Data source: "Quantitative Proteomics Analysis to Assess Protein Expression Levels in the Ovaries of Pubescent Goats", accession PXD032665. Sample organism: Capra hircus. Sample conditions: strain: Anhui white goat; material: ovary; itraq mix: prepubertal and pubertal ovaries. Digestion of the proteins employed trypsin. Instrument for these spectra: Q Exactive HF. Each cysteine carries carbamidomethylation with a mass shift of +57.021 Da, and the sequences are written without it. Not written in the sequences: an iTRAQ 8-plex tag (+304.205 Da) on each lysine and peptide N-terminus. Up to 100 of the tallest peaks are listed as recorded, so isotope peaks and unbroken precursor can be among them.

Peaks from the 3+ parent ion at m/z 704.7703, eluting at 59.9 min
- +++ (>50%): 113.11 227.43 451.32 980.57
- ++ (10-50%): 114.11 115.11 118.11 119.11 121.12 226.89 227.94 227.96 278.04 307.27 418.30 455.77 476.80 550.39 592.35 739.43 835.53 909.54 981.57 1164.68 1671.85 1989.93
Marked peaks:
m/z 451.32: y1
m/z 550.39: y2
m/z 835.53: y5
m/z 418.30: b1
m/z 592.35: b3
m/z 739.43: b4
m/z 909.54: b6
m/z 980.57: b7
m/z 1164.68: b9
m/z 113.11: reporter ion
m/z 114.11: reporter ion
m/z 115.11: reporter ion
m/z 118.11: reporter ion
m/z 119.11: reporter ion
m/z 121.12: reporter ion
m/z 981.57: b7 iso1
Top candidate: LSSFIGAIAIGDLVK (confidence 99%)
Formula: C84[13C]14H166N22[15N]2O26
Theoretical neutral mass: 2111.2816 Da
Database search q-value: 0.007
Protein: T-complex protein 1 subunit beta (CCT2, A0A452G4D6)
Location: 26-40
Neutral mass: 2111.289 Da
Order not fixed by the main ion series: I5-G6, I8-A9, G11-L13